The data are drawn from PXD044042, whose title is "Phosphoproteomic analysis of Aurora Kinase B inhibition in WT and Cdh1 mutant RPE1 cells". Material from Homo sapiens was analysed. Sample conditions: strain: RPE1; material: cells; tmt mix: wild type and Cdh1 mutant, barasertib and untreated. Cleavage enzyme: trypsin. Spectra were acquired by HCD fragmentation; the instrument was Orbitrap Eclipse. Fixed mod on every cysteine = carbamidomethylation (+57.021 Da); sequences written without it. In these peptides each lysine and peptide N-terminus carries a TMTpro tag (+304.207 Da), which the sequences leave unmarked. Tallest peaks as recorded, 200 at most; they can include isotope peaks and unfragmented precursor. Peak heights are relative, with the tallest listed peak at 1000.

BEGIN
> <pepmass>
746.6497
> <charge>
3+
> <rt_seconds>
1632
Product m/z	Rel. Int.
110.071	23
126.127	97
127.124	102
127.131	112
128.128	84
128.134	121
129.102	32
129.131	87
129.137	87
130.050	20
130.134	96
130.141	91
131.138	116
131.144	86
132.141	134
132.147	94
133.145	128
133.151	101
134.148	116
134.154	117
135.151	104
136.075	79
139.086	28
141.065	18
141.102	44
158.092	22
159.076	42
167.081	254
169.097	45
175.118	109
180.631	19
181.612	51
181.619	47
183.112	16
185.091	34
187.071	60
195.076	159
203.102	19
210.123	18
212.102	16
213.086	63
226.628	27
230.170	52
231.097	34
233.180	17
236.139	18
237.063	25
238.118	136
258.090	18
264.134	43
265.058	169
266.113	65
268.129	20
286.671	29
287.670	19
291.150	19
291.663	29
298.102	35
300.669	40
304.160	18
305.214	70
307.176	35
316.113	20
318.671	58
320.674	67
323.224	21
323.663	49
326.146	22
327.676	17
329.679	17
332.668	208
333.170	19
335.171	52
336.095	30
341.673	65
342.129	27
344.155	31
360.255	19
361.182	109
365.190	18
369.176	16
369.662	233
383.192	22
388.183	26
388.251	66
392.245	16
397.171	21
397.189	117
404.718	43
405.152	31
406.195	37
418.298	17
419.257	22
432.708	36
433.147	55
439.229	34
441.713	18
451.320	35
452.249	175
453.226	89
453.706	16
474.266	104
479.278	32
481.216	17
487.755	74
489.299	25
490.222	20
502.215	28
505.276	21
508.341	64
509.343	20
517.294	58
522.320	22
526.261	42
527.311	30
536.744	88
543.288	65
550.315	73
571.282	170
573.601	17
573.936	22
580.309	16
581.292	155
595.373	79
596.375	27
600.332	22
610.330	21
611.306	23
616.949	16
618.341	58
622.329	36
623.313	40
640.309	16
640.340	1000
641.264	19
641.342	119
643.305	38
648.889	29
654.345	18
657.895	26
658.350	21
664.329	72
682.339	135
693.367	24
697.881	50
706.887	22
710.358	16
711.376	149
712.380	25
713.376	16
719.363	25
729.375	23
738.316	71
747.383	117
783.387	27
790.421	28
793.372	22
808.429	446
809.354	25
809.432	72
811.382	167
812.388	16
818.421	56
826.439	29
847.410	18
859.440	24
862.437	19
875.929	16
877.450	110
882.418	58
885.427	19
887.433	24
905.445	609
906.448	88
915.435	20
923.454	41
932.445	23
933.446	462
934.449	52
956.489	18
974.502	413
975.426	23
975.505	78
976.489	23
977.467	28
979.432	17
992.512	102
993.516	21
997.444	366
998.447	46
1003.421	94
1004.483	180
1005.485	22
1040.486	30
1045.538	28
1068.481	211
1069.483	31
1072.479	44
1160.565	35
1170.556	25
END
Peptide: M[+15.9949]ETEADAPS[+79.9663]PAPS[+79.9663]LGER, probability 99%
Molecular formula: C80[13C]7H143N21[15N]2O39P2S
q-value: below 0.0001
Taxon: Homo sapiens
Measured neutral mass: 2236.927 Da
Peak labels: 175.118 [y1]; 304.160 [y2]; 361.182 [y3]; 474.266 [y4]; 641.264 [y5]; 738.316 [y6]; 369.662 [y6++]; 809.354 [y7]; 453.706 [y8++]; 452.249 [b1]; 581.292 [b2]; 682.339 [b3]; 811.382 [b4]; 882.418 [b5]; 997.444 [b6]; 1068.481 [b7]; 158.092 [y1-NH3]; 344.155 [y3-NH3]; 543.288 [y5-H3PO4]; 640.340 [y6-H3PO4]; 320.674 [y6-H3PO4++]; 711.376 [y7-H3PO4]; 808.429 [y8-H3PO4]; 404.718 [y8-H3PO4++]; 975.426 [y9-H3PO4]; 1072.479 [y10-H3PO4]; 536.744 [y10-H3PO4++]; 517.294 [b2-CH4SO]; 618.341 [b3-CH4SO]; 664.329 [b3-H2O]; 747.383 [b4-CH4SO]; 793.372 [b4-H2O]; 818.421 [b5-CH4SO]; 933.446 [b6-CH4SO]; 979.432 [b6-H2O]; 1004.483 [b7-CH4SO]; 654.345 [a3]; 783.387 [a4]; 1040.486 [a7]; 298.102 [internal EAD-H2O]; 316.113 [internal EAD]; 336.095 [internal APS[+79.9663]]; 433.147 [internal APS[+79.9663]P]; 305.214 [intact tag]; 126.127 [tag reporter]; 127.124 [tag reporter]; 127.131 [tag reporter]; 128.128 [tag reporter]; 128.134 [tag reporter]; 129.131 [tag reporter]; 129.137 [tag reporter]; 130.134 [tag reporter]; 130.141 [tag reporter]; 131.138 [tag reporter]; 131.144 [tag reporter]; 132.141 [tag reporter]; 132.147 [tag reporter]; 133.145 [tag reporter]; 133.151 [tag reporter]; 134.148 [tag reporter]; 134.154 [tag reporter]; 135.151 [tag reporter]; 641.342 [y6-H3PO4 iso1]; 712.380 [y7-H3PO4 iso1]; 713.376 [y7-H3PO4 iso2]; 809.432 [y8-H3PO4 iso1]; 812.388 [b4 iso1]; 934.449 [b6-CH4SO iso1]; 998.447 [b6 iso1]; 1005.485 [b7-CH4SO iso1]; 1069.483 [b7 iso1]